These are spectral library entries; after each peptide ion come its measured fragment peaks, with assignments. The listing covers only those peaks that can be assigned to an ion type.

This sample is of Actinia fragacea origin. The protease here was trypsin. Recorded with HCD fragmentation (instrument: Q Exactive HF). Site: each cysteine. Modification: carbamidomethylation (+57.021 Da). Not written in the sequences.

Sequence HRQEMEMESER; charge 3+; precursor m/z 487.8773
101.071	7	immonium Q
102.055	29	immonium E
104.053	41	immonium M
110.071	65	immonium H
112.087	5	immonium R-NH3
147.587	4	b2²⁺
157.108	3	y1-H2O
158.092	7	y1-NH3
175.118	46	y1
199.070	4	internal ES-H2O
203.102	3	b3-NH3²⁺
211.616	9	b3²⁺
217.081	8	internal ES
233.095	7	internal EM-CO
243.079	4	internal EM-H2O
252.108	4	y4-NH3²⁺
261.089	9	internal EM
276.137	100	b4²⁺
287.134	4	y2-NH3
294.166	11	b2
326.142	3	y5²⁺
341.657	36	b5²⁺
374.165	7	y3-NH3
391.192	47	y3
397.174	6	b6-H2O²⁺
397.666	4	b6-NH3²⁺
405.197	3	b3-NH3
406.177	68	b6²⁺
422.223	5	b3
471.697	7	b7²⁺
481.873	24	precursor-H2O³⁺
502.224	15	y4-H2O
520.234	67	y4
523.271	11	a4
534.238	10	b4-NH3
536.218	6	b8²⁺
551.266	38	b4
651.273	81	y5
653.776	4	y10-H2O²⁺
654.263	3	y10-NH3²⁺
662.781	17	y10²⁺
665.277	4	b5-NH3
682.306	18	b5
762.304	18	y6-H2O
780.315	43	y6
783.353	9	a6
794.318	3	b6-NH3
811.347	34	b6
911.356	8	y7
942.387	4	b7
Confidence: 99%

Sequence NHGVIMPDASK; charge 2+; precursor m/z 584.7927
104.053	64	immonium M
110.072	56	immonium H
129.103	66	y1-H2O
130.087	25	y1-NH3
147.113	38	y1
185.092	7	internal PD-CO
195.088	9	internal HG
213.087	26	internal PD
216.134	10	y2-H2O
224.114	17	a2
234.145	34	y2
235.083	78	b2-NH3
252.109	100	b2
270.181	18	internal GVI
284.124	17	internal PDA
292.104	20	b3-NH3
294.156	6	internal HGV
305.182	43	y3
309.131	34	b3
344.128	7	internal MPD
380.204	5	a4
391.171	9	b4-NH3
408.199	26	b4
420.209	6	y4
499.251	14	y5-H2O
504.256	11	b5-NH3
517.262	92	y5
521.283	17	b5
527.771	15	y10²⁺
576.280	9	precursor-NH3²⁺
635.296	9	b6-NH3
648.302	32	y6
652.325	12	b6
761.386	20	y7
860.453	11	y8
864.401	6	b8
917.475	51	y9
Confidence: 99%

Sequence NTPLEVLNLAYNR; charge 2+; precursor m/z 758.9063
136.075	35	immonium Y
175.118	25	y1
188.102	39	a2
216.097	37	b2
312.191	10	internal TPL
340.185	64	internal PLE
439.253	34	internal PLEV
452.222	21	y3
523.262	42	y4
636.340	34	y5
651.362	31	y11²⁺
750.387	58	y6
863.467	91	y7
962.535	67	y8
1091.579	100	y9
1204.663	38	y10
1301.716	90	y11
Confidence: 99%

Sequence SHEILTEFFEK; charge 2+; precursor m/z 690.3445
102.055	6	immonium E
110.071	14	immonium H
120.080	32	immonium F
129.102	17	y1-H2O
130.086	9	y1-NH3
147.112	18	y1
197.102	16	a2
197.127	4	internal LT-H2O
207.086	4	b2-H2O
213.086	4	internal TE-H2O
215.138	5	internal LT
225.097	100	b2
231.096	3	internal TE
239.113	3	internal HE-CO
243.133	4	internal EI
249.121	2	internal EF-CO
258.144	14	y2-H2O
267.108	6	internal HE
276.154	10	y2
277.117	5	internal EF
336.128	8	b3-H2O
354.139	58	b3
378.162	2	internal TEF
380.191	2	internal HEI
405.210	2	y3-H2O
423.221	15	y3
424.184	2	internal EFF
439.227	6	a4
457.260	2	internal EILT
467.221	19	b4
491.246	3	internal LTEF
525.231	2	internal TEFF
570.289	18	y4
580.307	8	b5
638.315	2	y10-NH3²⁺
646.827	10	y10²⁺
663.336	3	b6-H2O
681.340	2	precursor-H2O²⁺
681.834	3	precursor-NH3²⁺
699.332	5	y5
792.384	8	b7-H2O
800.377	18	y6
810.394	9	b7
913.461	23	y7
939.447	3	b8-H2O
957.462	9	b8
1026.543	25	y8
1104.529	2	b9
1137.573	6	y9-H2O
1155.587	36	y9
Confidence: 99%

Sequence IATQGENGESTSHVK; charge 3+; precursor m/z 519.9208
101.071	27	immonium Q
102.055	42	immonium E
110.071	36	immonium H
129.102	49	y1-H2O
130.086	21	y1-NH3
145.097	7	internal AT-CO
147.112	34	y1
155.081	9	internal AT-H2O
157.133	81	a2
159.076	11	internal GE-CO
161.091	7	internal ST-CO
169.060	8	internal GE-H2O
172.071	6	internal NG
173.091	14	internal AT
185.128	67	b2
186.087	13	internal QG
187.071	26	internal GE
189.086	5	internal ST
202.118	5	internal TQ-CO
212.102	11	internal TQ-H2O
225.097	10	internal SH
230.113	45	internal TQ
237.134	11	internal HV
246.181	19	y2
268.163	6	b3-H2O
286.175	6	b3
287.134	10	internal TQG
301.113	9	internal GEN
315.128	6	internal QGE
324.165	8	internal SHV
326.145	6	internal TSH
329.678	18	y6²⁺
383.238	16	y3
396.222	7	b4-H2O
413.176	15	internal STSH
416.175	6	internal TQGE
470.271	33	y4
471.216	5	y9-NH3²⁺
479.733	6	y9²⁺
564.247	6	y11-NH3²⁺
571.317	29	y5
572.761	8	y11²⁺
582.285	10	b6-H2O
627.786	12	y12-H2O²⁺
628.279	23	y12-NH3²⁺
636.789	6	y12²⁺
640.339	8	y6-H2O
658.348	100	y6
687.314	8	y13²⁺
713.827	10	y14-H2O²⁺
753.347	9	b8-H2O
769.381	5	y7-H2O
771.360	6	b8
787.389	20	y7
826.398	7	y8-H2O
844.411	40	y8
941.432	10	y9-NH3
958.455	32	y9
1069.483	5	y10-H2O
1087.496	11	y10
1126.505	9	y11-H2O
1127.496	16	y11-NH3
1144.517	62	y11
1255.547	5	y12-NH3
Confidence: 99%

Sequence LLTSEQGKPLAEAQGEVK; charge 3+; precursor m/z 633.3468
101.071	10	immonium Q
102.055	8	immonium E
129.103	41	y1-H2O
130.087	6	y1-NH3
147.113	17	y1
157.134	3	internal LA-CO
161.092	4	internal TS-CO
171.077	7	internal TS-H2O
183.150	8	internal PL-CO
185.129	4	internal LA
186.088	3	internal QG
186.124	14	internal GK
187.144	4	internal LT-CO
189.087	9	internal TS
199.072	3	internal SE-H2O
199.181	98	a2
200.104	3	internal AQ
211.144	4	internal PL
215.139	8	internal LT
217.082	6	internal SE
227.176	41	b2
240.099	3	internal EQ-H2O
246.182	16	y2
258.109	7	internal EQ
282.182	4	internal PLA
297.120	3	internal EQG-H2O
300.119	9	internal TSE-H2O
314.183	9	internal QGK
315.131	3	internal EQG
318.131	4	internal TSE
328.224	6	b3
345.141	6	internal SEQ
411.225	3	internal PLAE
432.245	10	y4
446.188	7	internal TSEQ
521.282	13	y10²⁺
543.279	3	y5-NH3
560.305	7	y5
585.330	4	y11²⁺
610.321	3	internal PLAEAQ
613.842	5	y12²⁺
627.345	3	precursor-H2O³⁺
627.674	5	precursor-NH3³⁺
631.347	15	y6
668.864	7	y13-H2O²⁺
669.359	12	y13-NH3²⁺
677.867	5	y13²⁺
733.386	6	y14-H2O²⁺
742.390	9	y14²⁺
760.385	12	y7
785.908	20	y15²⁺
827.424	5	y16-H2O²⁺
831.420	22	y8
836.430	60	y16²⁺
883.972	3	y17-H2O²⁺
892.972	14	y17²⁺
944.504	8	y9
1041.556	100	y10
1169.654	3	y11
1226.672	10	y12
Confidence: 99%